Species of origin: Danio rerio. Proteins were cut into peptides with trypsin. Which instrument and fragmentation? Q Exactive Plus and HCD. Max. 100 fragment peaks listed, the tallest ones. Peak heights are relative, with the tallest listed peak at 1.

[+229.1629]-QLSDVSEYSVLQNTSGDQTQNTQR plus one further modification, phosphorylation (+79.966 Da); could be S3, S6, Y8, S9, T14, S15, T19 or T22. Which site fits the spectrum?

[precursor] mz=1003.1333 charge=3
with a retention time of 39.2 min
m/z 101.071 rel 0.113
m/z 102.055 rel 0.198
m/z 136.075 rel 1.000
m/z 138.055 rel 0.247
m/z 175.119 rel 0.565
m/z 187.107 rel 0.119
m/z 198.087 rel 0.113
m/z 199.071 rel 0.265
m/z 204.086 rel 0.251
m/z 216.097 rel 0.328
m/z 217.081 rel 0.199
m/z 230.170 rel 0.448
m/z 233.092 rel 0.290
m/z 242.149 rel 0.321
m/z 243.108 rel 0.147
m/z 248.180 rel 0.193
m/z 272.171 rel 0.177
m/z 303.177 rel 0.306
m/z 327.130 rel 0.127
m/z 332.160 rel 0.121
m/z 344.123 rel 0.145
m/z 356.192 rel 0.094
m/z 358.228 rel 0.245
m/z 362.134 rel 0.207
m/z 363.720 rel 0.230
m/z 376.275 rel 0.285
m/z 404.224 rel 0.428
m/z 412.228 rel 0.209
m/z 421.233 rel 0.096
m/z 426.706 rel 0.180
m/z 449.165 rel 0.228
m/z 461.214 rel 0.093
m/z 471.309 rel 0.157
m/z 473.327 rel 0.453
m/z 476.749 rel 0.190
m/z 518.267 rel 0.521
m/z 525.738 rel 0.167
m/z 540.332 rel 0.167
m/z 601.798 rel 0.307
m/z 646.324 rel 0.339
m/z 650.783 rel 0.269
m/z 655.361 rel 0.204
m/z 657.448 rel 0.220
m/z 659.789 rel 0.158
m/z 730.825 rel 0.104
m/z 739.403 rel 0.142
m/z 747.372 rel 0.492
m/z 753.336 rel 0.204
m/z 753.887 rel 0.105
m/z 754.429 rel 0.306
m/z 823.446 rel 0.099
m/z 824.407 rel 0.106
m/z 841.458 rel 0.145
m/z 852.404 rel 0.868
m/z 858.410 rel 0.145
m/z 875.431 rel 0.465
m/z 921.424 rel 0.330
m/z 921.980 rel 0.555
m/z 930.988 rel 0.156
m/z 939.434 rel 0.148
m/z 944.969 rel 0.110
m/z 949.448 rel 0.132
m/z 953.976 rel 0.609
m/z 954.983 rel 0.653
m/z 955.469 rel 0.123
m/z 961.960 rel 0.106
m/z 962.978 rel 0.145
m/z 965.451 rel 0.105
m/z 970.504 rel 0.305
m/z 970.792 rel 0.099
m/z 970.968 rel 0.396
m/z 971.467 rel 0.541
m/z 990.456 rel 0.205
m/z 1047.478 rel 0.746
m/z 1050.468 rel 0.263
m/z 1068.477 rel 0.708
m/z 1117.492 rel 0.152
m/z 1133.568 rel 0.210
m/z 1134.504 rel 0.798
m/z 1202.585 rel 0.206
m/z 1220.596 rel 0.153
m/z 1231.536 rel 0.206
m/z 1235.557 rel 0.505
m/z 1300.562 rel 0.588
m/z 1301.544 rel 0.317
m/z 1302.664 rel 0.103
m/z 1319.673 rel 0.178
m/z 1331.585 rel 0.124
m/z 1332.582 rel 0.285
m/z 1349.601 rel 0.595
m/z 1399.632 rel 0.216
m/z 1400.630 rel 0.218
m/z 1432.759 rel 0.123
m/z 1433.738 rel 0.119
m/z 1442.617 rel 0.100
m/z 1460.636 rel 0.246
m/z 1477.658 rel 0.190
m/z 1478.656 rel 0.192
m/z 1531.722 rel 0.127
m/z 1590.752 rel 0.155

The site that agrees with b4 at 753.336 and b5 at 852.404 is S3 and not S6. Take b4 at 753.336, b5 at 852.404 and b7 at 1068.477: this evidence fits S3 and not Y8. For b5 at 852.404, b7 at 1068.477 and b8 at 1231.536, S3 gives a match and placement on S9 gives none. The answer is S3, corresponding to [+229.1629]-QLS[+79.9663]DVSEYSVLQNTSGDQTQNTQR.

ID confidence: 99%
Annotated peaks: 101.07 immonium Q; 102.06 immonium E; 136.08 immonium Y; 175.12 y1; 187.11 internal VS; 198.09 internal NT-H2O; 199.07 internal SE-H2O; 216.10 internal NT; 217.08 internal SE; 230.17 cleaved tag; 242.15 internal LQ; 243.11 internal QN; 303.18 y2; 356.19 internal LQN; 358.23 b1; 404.22 y3; 471.31 b2; 518.27 y4; 540.33 b3-H3PO4; 646.32 y5; 655.36 b4-H3PO4; 730.83 y13-NH3 2+; 747.37 y6; 753.34 b4; 754.43 b5-H3PO4; 824.41 a5; 841.46 b6-H3PO4; 852.40 b5; 858.41 y7-NH3; 875.43 y7; 921.42 b6-H2O; 939.43 b6; 970.50 b7-H3PO4; 990.46 y8; 1047.48 y9; 1050.47 b7-H2O; 1068.48 b7; 1117.49 y10-NH3; 1133.57 b8-H3PO4; 1134.50 y10; 1220.60 b9-H3PO4; 1231.54 b8; 1235.56 y11; 1300.56 b9-H2O; 1301.54 b9-NH3; 1319.67 b10-H3PO4; 1331.59 y12-H2O; 1332.58 y12-NH3; 1349.60 y12; 1399.63 b10-H2O; 1400.63 b10-H2O M+1; 1432.76 b11-H3PO4; 1460.64 y13-NH3; 1477.66 y13; 1478.66 y13 M+1; 1590.75 y14